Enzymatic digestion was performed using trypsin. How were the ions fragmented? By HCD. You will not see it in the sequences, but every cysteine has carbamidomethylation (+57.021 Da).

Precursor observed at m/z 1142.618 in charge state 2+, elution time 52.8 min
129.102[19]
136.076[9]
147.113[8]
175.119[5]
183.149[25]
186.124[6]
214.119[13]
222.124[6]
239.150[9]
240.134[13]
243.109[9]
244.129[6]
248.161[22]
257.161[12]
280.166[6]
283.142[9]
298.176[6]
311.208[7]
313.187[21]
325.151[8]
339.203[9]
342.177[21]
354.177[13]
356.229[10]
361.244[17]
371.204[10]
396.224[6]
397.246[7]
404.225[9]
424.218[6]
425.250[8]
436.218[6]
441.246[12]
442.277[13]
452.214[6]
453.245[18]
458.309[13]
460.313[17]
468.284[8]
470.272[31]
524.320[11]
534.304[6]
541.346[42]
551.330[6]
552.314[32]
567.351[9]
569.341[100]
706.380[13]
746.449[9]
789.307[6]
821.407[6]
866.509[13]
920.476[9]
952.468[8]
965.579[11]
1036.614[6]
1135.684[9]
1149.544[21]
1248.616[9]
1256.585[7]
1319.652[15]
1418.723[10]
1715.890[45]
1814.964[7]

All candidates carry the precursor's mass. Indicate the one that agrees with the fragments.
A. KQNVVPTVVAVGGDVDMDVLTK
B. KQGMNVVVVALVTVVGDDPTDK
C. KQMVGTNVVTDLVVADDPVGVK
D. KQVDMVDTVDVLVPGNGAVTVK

Option A.

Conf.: firm
Peak labels:
ion	m/z
y1-H2O	129.10
y1	147.11
internal-NV-CO	186.12
internal-NV	214.12
b2-H2O	239.15
b2-NH3	240.13
internal-QN	243.11
y2	248.16
b2	257.16
internal-VPT-H2O	280.17
internal-VPT	298.18
internal-NVV	313.19
internal-QNV	342.18
b3-NH3	354.18
y3	361.24
b3	371.20
internal-VVPT	397.25
internal-QNVV	441.25
a4	442.28
b4-NH3	453.25
y4	460.31
internal-PTVVA	468.28
b4	470.27
a5	541.35
b5-H2O	551.33
b5-NH3	552.31
internal-PTVVAV	567.35
b5	569.34
y6	706.38
y7	821.41
b8	866.51
y8	920.48
b9	965.58
b10	1036.61
b11	1135.68
y11	1149.54
y12	1248.62
y13	1319.65
y14	1418.72
y17	1715.89
y18	1814.96